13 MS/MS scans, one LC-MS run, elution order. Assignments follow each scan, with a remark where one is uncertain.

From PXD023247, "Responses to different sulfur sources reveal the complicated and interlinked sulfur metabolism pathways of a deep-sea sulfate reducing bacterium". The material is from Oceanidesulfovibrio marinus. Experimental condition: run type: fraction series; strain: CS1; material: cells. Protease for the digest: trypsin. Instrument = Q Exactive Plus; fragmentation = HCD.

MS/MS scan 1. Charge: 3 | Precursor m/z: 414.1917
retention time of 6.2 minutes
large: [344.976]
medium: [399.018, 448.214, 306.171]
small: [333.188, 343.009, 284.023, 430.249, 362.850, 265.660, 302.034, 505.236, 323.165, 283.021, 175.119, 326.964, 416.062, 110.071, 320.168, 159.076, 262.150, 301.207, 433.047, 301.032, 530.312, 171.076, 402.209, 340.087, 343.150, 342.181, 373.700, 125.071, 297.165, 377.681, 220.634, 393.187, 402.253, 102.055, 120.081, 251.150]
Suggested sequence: [+229.1629]-AEM[+15.9949]C[+57.0215]GNASR
Estimated confidence: fairly confident, 90%
Organism: Oceanidesulfovibrio marinus | Residues whose order the peaks leave open: M3-N6
Peaks accounted for:
102.06 Imm-E
175.12 y1
262.15 y2
301.21 b1
333.19 y3
402.25 a2
430.25 b2

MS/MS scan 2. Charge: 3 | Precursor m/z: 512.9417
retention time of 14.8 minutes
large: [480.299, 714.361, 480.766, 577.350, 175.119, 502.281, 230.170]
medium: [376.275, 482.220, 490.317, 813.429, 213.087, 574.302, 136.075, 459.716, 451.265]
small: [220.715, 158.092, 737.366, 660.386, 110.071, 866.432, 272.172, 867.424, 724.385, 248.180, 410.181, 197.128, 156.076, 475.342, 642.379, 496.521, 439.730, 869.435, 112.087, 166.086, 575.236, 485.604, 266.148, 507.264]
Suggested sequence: [+229.1629]-NGTPDVM[+15.9949]SNK[+229.1629]
Estimated confidence: confident, 99%
Residues whose order the peaks leave open: N1-T3, P4-D5
Peaks accounted for:
230.17 whole tag
376.28 y1
490.32 y2
502.28 b3
507.26 parent-NH3(3+)
577.35 y3
660.39 y4-CH4SO
714.36 b5
724.39 y4
813.43 b6

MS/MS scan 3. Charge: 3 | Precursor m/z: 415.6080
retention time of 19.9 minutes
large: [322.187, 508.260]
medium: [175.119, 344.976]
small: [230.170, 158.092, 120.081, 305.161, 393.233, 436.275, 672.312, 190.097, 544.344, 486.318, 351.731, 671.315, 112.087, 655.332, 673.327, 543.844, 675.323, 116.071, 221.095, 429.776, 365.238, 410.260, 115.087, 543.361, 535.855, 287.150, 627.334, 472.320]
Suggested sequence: [+229.1629]-K[+229.1629]DGVLVR
Estimated confidence: fairly confident, 90%
Residues whose order the peaks leave open: K1-D2, G3-V4
Peaks accounted for:
112.09 Imm-R-NH3
158.09 y1-NH3
175.12 y1
230.17 whole tag
351.73 b2(2+)
429.78 b4(2+)
486.32 b5(2+)
535.86 b6(2+)
543.36 y5

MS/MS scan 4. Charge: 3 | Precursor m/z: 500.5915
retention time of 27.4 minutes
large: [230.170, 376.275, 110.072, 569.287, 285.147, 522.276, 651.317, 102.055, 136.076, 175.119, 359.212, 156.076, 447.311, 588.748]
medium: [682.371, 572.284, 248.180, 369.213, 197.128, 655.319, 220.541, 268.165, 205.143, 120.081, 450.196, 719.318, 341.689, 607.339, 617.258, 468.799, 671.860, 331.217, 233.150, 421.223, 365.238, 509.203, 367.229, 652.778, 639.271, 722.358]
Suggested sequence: [+229.1629]-HSDLVM[+15.9949]SYFR
Estimated confidence: confident, 99%
Organism: Oceanidesulfovibrio marinus | Residues whose order the peaks leave open: S2-D3, S7-F9
Peaks accounted for:
110.07 Imm-H
120.08 Imm-F
136.08 Imm-Y
175.12 y1
230.17 whole tag
285.15 b3(2+)
341.69 b4(2+)
367.23 b1
569.29 b3
572.28 y4
655.32 y5-CH4SO
682.37 b4
719.32 y5

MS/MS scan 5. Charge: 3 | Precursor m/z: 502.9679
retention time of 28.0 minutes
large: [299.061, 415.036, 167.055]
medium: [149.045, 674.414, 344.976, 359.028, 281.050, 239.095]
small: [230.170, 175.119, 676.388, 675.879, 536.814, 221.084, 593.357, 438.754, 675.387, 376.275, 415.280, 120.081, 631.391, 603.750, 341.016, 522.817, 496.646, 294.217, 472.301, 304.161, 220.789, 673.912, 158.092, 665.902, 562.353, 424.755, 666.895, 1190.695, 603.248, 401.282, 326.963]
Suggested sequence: [+229.1629]-C[+57.0215]K[+229.1629]EPVIFR
Estimated confidence: fairly confident, 90%
Organism: Oceanidesulfovibrio marinus | Residues whose order the peaks leave open: C1-E3, P4-V5
Peaks accounted for:
120.08 Imm-F
158.09 y1-NH3
175.12 y1
230.17 whole tag
438.75 b3(2+)
536.81 b5(2+)
593.36 b6(2+)
631.39 y5
666.90 b7(2+)

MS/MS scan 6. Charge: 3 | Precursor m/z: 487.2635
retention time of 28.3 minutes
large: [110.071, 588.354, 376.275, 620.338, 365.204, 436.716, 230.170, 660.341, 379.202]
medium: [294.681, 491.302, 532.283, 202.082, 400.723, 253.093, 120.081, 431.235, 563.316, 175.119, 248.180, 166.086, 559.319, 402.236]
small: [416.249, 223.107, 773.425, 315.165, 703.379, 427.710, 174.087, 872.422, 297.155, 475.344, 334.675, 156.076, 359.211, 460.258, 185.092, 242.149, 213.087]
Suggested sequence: [+229.1629]-WFGHDPDK[+229.1629]
Estimated confidence: confident, 99%
Residues whose order the peaks leave open: none
Peaks accounted for:
110.07 Imm-H
120.08 Imm-F
185.09 DP-CO internal
213.09 DP internal
230.17 whole tag
253.09 HD internal
294.68 y3(2+)
376.28 y1
379.20 b4(2+)
416.25 b1
427.71 b5-H2O(2+)
436.72 b5(2+)
491.30 y2
563.32 b2
588.35 y3
620.34 b3
703.38 y4
872.42 b5

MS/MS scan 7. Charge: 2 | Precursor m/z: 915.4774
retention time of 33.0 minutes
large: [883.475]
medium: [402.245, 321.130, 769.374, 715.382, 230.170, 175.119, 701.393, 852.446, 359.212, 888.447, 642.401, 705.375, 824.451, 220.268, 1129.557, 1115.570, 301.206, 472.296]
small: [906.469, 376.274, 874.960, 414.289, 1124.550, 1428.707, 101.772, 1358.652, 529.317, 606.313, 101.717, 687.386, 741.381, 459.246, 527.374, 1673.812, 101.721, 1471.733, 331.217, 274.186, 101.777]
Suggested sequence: [+229.1629]-ELGGEPTTDLADQVR
Estimated confidence: confident, 99%
Organism: Oceanidesulfovibrio marinus | Residues whose order the peaks leave open: G4-E5, P6-D9, L10-D12
Peaks accounted for:
175.12 y1
230.17 whole tag
274.19 y2
331.22 a1
359.21 b1
402.25 y3
472.30 b2
529.32 b3
687.39 a5
701.39 y6
715.38 b5
906.47 parent-H2O(2+)
1115.57 y10
1129.56 b9
1358.65 y13
1428.71 b12
1471.73 y14

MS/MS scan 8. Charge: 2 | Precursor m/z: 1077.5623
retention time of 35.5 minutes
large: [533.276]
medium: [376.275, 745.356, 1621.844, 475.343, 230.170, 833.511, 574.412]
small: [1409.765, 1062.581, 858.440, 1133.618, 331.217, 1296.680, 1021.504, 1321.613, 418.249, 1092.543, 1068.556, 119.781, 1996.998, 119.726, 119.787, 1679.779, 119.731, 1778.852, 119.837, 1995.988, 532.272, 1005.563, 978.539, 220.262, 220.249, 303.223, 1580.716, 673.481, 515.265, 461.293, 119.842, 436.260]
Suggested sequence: [+229.1629]-TSDPDIYAGGDC[+57.0215]VVVK[+229.1629]
Estimated confidence: confident, 99%
Residues whose order the peaks leave open: P4-D5, G10-D11
Peaks accounted for:
230.17 whole tag
303.22 a1
331.22 b1
376.28 y1
418.25 b2
475.34 y2
515.27 b3-H2O
533.28 b3
574.41 y3
673.48 y4
745.36 b5
833.51 y5
858.44 b6
1005.56 y7
1021.50 b7
1062.58 y8
1068.56 parent-H2O(2+)
1092.54 b8
1133.62 y9
1296.68 y10
1321.61 b11
1409.77 y11
1580.72 b13
1621.84 y13
1679.78 b14
1778.85 b15

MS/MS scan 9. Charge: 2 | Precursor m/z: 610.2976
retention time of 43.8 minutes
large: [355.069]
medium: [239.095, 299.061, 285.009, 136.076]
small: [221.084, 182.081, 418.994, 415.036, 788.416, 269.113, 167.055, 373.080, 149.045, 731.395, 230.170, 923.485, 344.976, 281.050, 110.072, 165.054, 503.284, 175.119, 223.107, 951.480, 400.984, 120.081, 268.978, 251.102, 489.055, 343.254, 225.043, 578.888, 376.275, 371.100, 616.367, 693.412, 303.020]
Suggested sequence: [+229.1629]-LC[+57.0215]LDGYSY
Estimated confidence: confident, 99%
Residues whose order the peaks leave open: none
Peaks accounted for:
136.08 Imm-Y
182.08 y1
230.17 whole tag
251.10 y2-H2O
269.11 y2
343.25 b1
503.28 b2
616.37 b3
731.40 b4
788.42 b5
923.49 a6
951.48 b6

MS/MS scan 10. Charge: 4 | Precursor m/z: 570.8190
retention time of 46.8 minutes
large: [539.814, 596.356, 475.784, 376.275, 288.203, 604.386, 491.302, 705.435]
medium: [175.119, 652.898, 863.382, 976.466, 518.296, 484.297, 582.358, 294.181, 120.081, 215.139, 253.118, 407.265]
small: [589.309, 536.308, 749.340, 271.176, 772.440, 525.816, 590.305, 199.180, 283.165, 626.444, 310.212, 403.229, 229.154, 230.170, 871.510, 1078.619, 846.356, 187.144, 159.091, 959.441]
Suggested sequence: [+229.1629]-RPVVPGDQLILNC[+57.0215]WDIR
Estimated confidence: confident, 99%
Organism: Oceanidesulfovibrio marinus | Residues whose order the peaks leave open: R1-D7
Peaks accounted for:
159.09 Imm-W
175.12 y1
230.17 whole tag
271.18 y2-NH3
288.20 y2
403.23 y3
475.78 b7(2+)
539.81 b8(2+)
589.31 y4
596.36 b9(2+)
652.90 b10(2+)
749.34 y5
846.36 y6-NH3
863.38 y6
959.44 y7-NH3
976.47 y7
1078.62 b8

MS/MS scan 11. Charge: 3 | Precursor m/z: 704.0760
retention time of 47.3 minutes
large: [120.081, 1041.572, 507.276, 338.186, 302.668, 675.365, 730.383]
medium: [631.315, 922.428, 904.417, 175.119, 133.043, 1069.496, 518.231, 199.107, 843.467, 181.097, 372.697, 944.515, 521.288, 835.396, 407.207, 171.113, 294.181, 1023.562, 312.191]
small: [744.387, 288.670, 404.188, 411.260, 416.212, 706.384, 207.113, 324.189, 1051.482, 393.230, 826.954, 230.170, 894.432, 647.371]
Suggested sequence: [+229.1629]-LLREEVTPEDVAAIVAR
Estimated confidence: tentative, 60%
Next best: none of these (tentative, 40%)
Peaks accounted for:
175.12 y1
230.17 whole tag
706.38 b10(2+)
826.95 b13(2+)
1023.56 y10-NH3
Probably co-isolated: [+229.1629]-YNPAC[+57.0215]SFPTIVLNGGDR [z=3] - y4 404.19, b2 507.28, y5 518.23, y6 631.32, b4 675.37, y7 730.38, b5 835.40, y8 843.47, b6 922.43, y9 944.52, y10 1041.57, b7 1069.50

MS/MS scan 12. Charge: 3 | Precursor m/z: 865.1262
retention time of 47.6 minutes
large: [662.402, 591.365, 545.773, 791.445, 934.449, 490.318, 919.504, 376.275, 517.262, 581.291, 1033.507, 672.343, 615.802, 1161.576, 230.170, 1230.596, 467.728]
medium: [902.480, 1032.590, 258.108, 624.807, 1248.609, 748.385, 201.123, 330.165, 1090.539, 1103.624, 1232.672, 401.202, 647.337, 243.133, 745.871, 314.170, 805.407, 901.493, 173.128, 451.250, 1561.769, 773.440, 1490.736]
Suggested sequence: [+229.1629]-TMNATGEVGASIEAIQEATNK[+229.1629]
Estimated confidence: confident, 99%
Residues whose order the peaks leave open: T1-A4
Peaks accounted for:
173.13 SI-CO internal
201.12 SI internal
230.17 whole tag
243.13 IE internal
258.11 QE internal
314.17 IEA internal
330.17 SIE internal
376.28 y1
401.20 ASIE internal
451.25 y6-H2O(2+)
490.32 y2
591.37 y3
647.34 b4
662.40 y4
748.39 b5
773.44 y5-H2O
791.45 y5
805.41 b6
901.49 y6-H2O
902.48 y6-NH3
919.50 y6
934.45 b7
1032.59 y7
1033.51 b8
1090.54 b9
1103.62 y8
1161.58 b10
1230.60 b11-H2O
1232.67 y9
1248.61 b11
1490.74 b13
1561.77 b14

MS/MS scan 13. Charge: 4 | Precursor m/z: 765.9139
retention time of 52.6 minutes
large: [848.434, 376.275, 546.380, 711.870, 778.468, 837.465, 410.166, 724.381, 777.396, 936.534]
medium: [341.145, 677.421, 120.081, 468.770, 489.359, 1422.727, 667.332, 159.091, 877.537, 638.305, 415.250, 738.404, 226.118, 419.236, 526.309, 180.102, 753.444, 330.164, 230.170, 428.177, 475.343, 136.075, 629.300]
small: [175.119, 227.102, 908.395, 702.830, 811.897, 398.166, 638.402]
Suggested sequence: [+229.1629]-ANPPDIVITDIIM[+15.9949]PGQDGVETIHTIR
Estimated confidence: fairly confident, 90%
Organism: Oceanidesulfovibrio marinus | Residues whose order the peaks leave open: A1-N2, P3-D5, I8-M13, P14-I22, H23-I25
Peaks accounted for:
175.12 y1
230.17 whole tag
330.16 ITD internal
398.17 PGQD internal
415.25 b2
526.31 y4
711.87 y13(2+)
724.38 b5
837.47 b6
936.53 b7
1422.73 y13